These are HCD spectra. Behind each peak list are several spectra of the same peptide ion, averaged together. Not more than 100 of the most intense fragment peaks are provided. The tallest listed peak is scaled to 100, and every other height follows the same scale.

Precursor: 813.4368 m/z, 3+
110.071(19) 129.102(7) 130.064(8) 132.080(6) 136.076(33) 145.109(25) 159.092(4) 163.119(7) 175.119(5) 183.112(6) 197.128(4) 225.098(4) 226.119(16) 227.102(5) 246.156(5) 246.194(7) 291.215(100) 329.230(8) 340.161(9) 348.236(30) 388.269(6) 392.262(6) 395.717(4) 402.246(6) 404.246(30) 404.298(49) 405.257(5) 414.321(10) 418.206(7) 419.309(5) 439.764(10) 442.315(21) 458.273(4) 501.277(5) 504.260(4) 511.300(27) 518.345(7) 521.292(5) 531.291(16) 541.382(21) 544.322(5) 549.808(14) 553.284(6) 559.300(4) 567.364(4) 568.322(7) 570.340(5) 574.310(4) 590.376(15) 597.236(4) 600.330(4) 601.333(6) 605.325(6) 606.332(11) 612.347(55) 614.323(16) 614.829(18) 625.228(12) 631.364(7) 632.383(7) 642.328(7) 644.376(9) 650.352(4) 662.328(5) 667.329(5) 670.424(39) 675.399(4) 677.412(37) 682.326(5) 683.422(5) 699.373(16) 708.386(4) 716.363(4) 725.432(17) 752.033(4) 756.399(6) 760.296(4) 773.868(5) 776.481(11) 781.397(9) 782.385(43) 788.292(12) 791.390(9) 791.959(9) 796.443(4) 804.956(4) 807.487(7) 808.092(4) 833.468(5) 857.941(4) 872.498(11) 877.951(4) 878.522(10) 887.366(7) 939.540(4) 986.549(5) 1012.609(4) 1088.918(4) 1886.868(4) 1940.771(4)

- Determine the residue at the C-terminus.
  Lysine (K).

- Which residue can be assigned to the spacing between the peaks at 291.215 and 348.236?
  Here the gap is 57.021, a match for glycine (G) with its residue mass of 57.021.

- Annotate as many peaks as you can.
  110.07: H immonium; 136.08: Y immonium; 145.11: intact tag; 226.12: PQ internal; 227.10: EP internal; 291.22: y1; 329.23: b2; 340.16: PQN internal; 348.24: y2; 404.25: b6++; 414.32: a3; 439.76: b7++; 442.32: b3; 511.30: y3; 521.29: b8++; 541.38: b4; 549.81: b9++; 605.33: b10-H2O++; 606.33: y9++; 612.35: y4; 614.32: b10++; 614.83: b10++ M+1; 670.42: b5; 725.43: y5; 807.49: b6; 872.50: y6; 878.52: b7; 986.55: y7

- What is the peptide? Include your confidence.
    [+144.1021]-IAIVEHAYGEPQNFITYGK[+144.1021] (high)

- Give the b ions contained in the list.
  b2, b3, b4, b5, b6, b7, b8, b9 and b10.

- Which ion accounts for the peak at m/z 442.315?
  That peak, m/z 442.315, is b3: the first 3 residues (IAI), charge 1+.

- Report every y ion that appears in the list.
  y1, y2, y3, y4, y5, y6, y7 and y9.